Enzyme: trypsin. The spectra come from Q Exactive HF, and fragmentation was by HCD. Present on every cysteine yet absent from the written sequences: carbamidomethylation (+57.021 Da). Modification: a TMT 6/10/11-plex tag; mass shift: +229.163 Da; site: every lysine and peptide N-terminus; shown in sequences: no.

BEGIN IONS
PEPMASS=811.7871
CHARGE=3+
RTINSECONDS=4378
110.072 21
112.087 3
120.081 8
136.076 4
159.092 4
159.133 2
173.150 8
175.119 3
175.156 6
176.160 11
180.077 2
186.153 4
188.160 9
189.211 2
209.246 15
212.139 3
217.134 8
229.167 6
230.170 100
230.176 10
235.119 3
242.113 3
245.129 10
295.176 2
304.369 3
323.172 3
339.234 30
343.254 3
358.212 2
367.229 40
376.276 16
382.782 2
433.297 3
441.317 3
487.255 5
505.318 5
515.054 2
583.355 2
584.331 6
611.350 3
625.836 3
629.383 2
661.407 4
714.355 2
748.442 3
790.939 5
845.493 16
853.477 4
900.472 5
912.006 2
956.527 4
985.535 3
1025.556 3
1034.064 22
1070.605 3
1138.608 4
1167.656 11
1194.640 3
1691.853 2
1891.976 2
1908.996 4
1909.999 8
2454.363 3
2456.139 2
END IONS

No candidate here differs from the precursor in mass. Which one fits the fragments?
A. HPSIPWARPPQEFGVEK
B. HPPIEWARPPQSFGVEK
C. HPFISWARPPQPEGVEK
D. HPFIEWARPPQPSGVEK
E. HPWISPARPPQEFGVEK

D (HPFIEWARPPQPSGVEK). The b and y ion matches total 6 for A, 6 for B, 8 for C, 15 for D and 6 for E.

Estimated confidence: firm
Peak identities: 376.276 (y1+); 505.318 (y2+); 661.407 (y4+); 748.442 (y5+); 845.493 (y6+); 1070.605 (y8+); 1167.656 (y9+); 584.331 (y9++); 790.939 (y12++); 912.006 (y14++); 985.535 (y15++); 1034.064 (y16++); 367.229 (b1+); 611.350 (b3+); 853.477 (b5+); 956.527 (y7-NH3+); 1025.556 (y16-NH3++); 339.234 (a1+); 583.355 (a3+); 217.134 (internal PF-CO); 242.113 (internal PSG); 245.129 (internal PF); 323.172 (internal PPQ); 358.212 (internal PFI); 487.255 (internal PFIE); 110.072 (imm. H); 112.087 (imm. R-NH3); 120.081 (imm. F); 159.092 (imm. W); 230.170 (tag ion)